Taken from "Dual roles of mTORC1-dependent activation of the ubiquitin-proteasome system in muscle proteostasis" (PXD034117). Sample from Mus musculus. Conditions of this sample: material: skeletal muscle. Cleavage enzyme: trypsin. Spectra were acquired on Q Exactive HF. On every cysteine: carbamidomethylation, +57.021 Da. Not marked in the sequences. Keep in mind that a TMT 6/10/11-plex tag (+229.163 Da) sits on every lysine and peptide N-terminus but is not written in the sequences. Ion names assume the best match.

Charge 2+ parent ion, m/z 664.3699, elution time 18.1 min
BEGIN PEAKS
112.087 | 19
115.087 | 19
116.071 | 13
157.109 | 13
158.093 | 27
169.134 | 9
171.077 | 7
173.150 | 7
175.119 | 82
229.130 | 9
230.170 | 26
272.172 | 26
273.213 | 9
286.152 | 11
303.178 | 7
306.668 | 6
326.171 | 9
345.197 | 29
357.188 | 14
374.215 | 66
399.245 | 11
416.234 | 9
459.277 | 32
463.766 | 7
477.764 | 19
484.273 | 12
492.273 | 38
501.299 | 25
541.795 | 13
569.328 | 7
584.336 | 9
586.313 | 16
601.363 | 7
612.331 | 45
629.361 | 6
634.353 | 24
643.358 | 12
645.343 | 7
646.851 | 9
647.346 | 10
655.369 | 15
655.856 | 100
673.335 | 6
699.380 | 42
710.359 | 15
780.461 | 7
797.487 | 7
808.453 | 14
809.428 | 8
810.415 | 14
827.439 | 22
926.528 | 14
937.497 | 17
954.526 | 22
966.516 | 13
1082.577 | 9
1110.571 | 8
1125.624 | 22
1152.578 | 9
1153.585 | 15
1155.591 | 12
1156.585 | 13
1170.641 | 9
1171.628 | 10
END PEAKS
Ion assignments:
mz,ion
112.087,imm R-NH3
157.109,y1-H2O
158.093,y1-NH3
175.119,y1
229.130,y2-NH3
230.170,whole tag
286.152,y3-NH3
303.178,y3
326.171,internal PVE
345.197,b1
357.188,y4-NH3
374.215,y4
477.764,b6++
484.273,b2-NH3
492.273,y9++
501.299,b2
541.795,b8++
601.363,a3
612.331,b3-NH3
629.361,b3
655.369,precursor-H2O++
655.856,precursor-NH3++
699.380,y7
808.453,b5-NH3
809.428,y8-H2O
810.415,y8-NH3
827.439,y8
926.528,a6
937.497,b6-NH3
954.526,b6
966.516,y9-NH3
1082.577,b8
Sequence: DRQPVEAGAR
P(correct): 99%
Chemical formula: C52[13C]4H95N18[15N]O18
Precursor mass error: +3.4 ppm
Matched intensity: 67%
Backbone bonds with an ion: 7 of 9
Source protein: Obscurin (Obscn, A2AAJ9)
Location: 45-54
Species: Mus musculus
Precursor neutral mass: 1326.725 Da
Stretches of unproven order: P4-E6